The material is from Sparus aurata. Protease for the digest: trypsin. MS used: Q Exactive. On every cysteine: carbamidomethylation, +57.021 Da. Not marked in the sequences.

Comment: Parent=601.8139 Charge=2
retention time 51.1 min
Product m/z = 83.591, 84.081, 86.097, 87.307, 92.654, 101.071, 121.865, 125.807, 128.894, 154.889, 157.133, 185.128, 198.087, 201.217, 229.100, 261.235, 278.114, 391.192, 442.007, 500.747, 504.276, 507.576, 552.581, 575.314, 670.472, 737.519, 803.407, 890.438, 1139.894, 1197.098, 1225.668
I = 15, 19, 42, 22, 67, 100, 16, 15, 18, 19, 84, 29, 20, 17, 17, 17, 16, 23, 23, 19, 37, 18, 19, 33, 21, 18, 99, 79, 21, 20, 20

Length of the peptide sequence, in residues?
The peptide has 11 residues.

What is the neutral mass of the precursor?
1201.613 Da, i.e. (m/z − 1.00728) × 2.

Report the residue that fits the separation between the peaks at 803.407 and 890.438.
The gap comes to 87.031. The residue that fits is serine (S), residue mass 87.032.

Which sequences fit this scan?
ALQSPMAIESR (confidence 99%)

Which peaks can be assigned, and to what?
  86.097 immonium L/I
  101.071 immonium Q
  157.133 a2
  185.128 b2
  229.100 int(PM)
  391.192 y3
  500.747 y9-H2O²⁺
  504.276 y4
  575.314 y5
  803.407 y7
  890.438 y8